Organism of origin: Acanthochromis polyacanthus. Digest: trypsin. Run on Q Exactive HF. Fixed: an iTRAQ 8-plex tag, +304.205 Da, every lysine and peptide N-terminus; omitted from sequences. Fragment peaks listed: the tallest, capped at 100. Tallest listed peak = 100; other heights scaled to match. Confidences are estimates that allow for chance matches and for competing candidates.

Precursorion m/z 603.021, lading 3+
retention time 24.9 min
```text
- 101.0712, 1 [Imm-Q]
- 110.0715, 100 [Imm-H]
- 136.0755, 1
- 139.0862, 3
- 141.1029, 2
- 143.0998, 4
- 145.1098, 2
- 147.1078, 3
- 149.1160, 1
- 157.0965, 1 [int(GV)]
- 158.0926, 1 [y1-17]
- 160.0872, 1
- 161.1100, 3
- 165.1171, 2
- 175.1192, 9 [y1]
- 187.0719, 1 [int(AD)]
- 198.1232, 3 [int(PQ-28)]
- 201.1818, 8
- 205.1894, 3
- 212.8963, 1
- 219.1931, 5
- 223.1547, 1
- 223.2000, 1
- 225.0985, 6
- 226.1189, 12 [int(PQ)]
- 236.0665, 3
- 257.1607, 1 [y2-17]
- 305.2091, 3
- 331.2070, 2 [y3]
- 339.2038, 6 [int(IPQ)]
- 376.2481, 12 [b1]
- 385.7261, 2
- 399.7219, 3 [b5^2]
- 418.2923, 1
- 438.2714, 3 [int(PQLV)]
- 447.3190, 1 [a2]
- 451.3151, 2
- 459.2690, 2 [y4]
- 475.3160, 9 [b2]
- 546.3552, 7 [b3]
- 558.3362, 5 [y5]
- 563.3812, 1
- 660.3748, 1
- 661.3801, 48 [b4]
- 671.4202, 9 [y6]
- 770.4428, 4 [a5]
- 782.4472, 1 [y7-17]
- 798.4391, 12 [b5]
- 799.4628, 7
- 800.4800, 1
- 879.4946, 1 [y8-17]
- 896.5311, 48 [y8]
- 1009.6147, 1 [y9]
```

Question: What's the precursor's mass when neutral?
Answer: A neutral mass of 1806.041 Da follows from (m/z − 1.00728) × 3.

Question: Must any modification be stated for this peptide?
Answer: No, there is none to report.

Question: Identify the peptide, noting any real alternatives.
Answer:
  AVADHIPQLVQGVR - 0.99